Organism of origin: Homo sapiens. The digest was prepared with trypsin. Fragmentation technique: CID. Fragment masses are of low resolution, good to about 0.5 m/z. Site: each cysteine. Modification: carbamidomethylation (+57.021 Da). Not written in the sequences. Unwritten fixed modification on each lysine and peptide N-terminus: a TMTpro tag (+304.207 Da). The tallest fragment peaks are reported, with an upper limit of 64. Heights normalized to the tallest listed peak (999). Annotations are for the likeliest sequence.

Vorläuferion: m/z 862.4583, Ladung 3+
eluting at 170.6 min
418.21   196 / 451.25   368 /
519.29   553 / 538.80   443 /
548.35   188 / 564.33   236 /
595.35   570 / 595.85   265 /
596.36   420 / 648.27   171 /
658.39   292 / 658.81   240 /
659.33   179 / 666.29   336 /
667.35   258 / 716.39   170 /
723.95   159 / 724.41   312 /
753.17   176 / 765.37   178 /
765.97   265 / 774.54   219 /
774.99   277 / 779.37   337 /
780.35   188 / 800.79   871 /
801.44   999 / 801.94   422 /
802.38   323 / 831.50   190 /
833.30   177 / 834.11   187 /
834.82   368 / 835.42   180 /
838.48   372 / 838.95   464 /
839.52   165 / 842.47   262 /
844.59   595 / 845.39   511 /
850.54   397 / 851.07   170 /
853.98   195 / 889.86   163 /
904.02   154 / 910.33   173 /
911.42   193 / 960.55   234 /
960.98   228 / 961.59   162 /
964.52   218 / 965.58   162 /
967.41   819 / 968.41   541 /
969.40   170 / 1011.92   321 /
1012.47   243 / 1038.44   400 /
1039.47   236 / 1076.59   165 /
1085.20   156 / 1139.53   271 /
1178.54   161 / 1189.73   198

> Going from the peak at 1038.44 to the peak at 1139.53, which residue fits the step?
The distance between the peaks is 101.09, which fits the residue mass of threonine (T), 101.05.

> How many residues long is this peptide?
The peptide is 22 residues long.

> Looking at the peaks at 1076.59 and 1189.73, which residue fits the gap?
That is a gap of 113.14, so it matches leucine or isoleucine (L/I) (residue mass 113.08).

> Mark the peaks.
418.21 = y4 | 519.29 = y5 +T | 666.29 = y6 +M[Oxidation] | 779.37 = y7 +L | 910.33 = y8 +M | 967.41 = y9 +G | 1038.44 = y10 +A | 1139.53 = y11 +T | 850.54 = b5 | 1076.59 = b7 +LI | 1189.73 = b8 +L | 724.41 = b11++ +SGL | 774.54 = b12++ +T | 838.95 = b14++ +AG | 904.02 = b15++ +M | 960.55 = b16++ +L | 648.27 = y6-H2O | 780.35 = y7 isotope | 968.41 = y9 isotope | 1039.47 = y10 isotope

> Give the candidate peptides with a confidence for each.
TLPSM[Oxidation]LILSGLTAGMLM[Oxidation]TDAGR
Confidence in the match: near certain, 99%

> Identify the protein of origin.
1-acyl-sn-glycerol-3-phosphate acyltransferase epsilon (AGPAT5, Q9NUQ2), residues 321 to 342.

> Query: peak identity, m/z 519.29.
Peak at m/z 519.29, assigned y5: the last 5 residues (TDAGR), charge 1+.

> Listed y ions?
y4, y5, y6, y7, y8, y9, y10 and y11.